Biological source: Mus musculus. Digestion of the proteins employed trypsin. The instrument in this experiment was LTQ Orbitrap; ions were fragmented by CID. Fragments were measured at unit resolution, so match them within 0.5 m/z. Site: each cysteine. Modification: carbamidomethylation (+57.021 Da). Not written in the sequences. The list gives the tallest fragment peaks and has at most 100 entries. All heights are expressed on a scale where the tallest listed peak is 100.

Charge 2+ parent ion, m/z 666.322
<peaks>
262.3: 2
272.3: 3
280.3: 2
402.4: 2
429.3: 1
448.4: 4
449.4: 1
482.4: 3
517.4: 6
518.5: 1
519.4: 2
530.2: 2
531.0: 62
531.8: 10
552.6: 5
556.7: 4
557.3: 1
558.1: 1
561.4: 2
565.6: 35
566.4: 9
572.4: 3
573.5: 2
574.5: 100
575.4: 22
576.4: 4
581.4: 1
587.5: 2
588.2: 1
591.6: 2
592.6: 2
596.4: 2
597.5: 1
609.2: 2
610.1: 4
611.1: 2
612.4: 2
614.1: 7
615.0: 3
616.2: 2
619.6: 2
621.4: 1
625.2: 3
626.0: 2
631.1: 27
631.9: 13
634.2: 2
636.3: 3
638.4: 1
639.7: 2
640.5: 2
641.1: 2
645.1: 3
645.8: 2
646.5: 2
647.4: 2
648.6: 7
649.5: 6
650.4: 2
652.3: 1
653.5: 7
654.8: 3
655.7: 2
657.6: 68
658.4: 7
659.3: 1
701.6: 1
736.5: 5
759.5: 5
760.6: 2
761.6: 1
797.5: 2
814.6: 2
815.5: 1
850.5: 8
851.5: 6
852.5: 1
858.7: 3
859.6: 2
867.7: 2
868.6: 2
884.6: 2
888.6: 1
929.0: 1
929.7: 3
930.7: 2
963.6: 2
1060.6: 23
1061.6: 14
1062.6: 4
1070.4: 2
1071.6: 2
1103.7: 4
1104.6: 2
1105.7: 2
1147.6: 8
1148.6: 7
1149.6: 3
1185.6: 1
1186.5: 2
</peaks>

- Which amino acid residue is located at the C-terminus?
  Lysine (K)

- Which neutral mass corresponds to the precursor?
  M = (m/z − 1.00728) × 2 = 1330.629 Da.

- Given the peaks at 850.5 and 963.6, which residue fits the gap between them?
  The distance between the peaks is 113.1, which fits the residue mass of leucine or isoleucine (L/I), 113.1.

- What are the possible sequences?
  LASPLNCGAWDK
Confidence: 99%
Other possibilities: -

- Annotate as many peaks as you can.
  272.3 = b3; 448.4 = y3; 449.4 = y3 isotope; 482.4 = b5; 531.0 = y9++; 565.6 = y10-H2O++; 574.5 = y10++; 657.6 = prec-H2O++; 736.5 = y6; 850.5 = y7; 963.6 = y8; 1060.6 = y9; 1061.6 = y9 isotope; 1147.6 = y10; 1148.6 = y10 isotope

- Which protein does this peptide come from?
  WD repeat and FYVE domain-containing protein 3 (Wdfy3, Q6VNB8), residues 946 to 957.

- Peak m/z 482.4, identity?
  m/z 482.4 is b5: the first 5 residues (LASPL), charge 1+.

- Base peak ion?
  Ion: y10++. m/z: 574.5. Corresponds to the last 10 residues (SPLNCGAWDK), charge 2+.

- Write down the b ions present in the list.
  b3 and b5.